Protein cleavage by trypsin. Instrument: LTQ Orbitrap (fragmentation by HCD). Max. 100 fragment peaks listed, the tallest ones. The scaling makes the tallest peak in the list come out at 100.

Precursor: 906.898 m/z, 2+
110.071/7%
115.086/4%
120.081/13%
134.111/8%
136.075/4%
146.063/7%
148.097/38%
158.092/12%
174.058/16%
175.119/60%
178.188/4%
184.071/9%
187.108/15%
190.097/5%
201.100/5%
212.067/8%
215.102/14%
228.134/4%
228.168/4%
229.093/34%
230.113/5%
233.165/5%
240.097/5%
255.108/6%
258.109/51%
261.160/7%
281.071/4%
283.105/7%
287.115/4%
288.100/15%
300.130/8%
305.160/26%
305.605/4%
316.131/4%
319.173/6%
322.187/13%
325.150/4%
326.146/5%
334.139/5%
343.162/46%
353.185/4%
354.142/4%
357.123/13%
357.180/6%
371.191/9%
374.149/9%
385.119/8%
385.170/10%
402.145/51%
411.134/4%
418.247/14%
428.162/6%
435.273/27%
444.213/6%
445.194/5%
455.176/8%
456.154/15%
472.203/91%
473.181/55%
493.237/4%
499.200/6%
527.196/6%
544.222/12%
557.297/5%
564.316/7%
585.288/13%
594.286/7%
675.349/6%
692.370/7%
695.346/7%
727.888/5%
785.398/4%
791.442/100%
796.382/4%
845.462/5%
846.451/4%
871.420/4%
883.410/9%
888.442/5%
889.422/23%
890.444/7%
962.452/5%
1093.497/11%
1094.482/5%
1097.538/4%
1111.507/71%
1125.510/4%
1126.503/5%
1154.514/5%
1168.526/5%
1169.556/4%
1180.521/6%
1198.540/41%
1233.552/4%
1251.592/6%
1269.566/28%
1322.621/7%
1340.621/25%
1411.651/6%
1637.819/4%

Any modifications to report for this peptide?
Yes, list acetylation on the N-terminus.

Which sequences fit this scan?
(ac)-MNNAAASPMSTTTSSSGR - confident

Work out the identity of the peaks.
y1: 175.119
y3: 319.173
y5: 493.237
y6: 594.286
y8: 796.382
y9: 883.410
y11: 1111.507
y12: 1198.540
y13: 1269.566
y14: 1340.621
y15: 1411.651
b1: 174.058
b2: 288.100
b3: 402.145
b4: 473.181
b5: 544.222
y1-NH3: 158.092
y11-H2O: 1093.497
y11-NH3: 1094.482
y12-H2O: 1180.521
b3-NH3: 385.119
b4-H2O: 455.176
b4-NH3: 456.154
b5-NH3: 527.196
a1: 146.063
a3: 374.149
internal-AAS: 230.113
internal-NNA: 300.130
internal-SPM: 316.131

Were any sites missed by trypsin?
Missed cleavages: none.

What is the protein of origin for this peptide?
SPT3, SAGA and STAGA complex component (Supt3, B0QZW5), residues 1 to 18.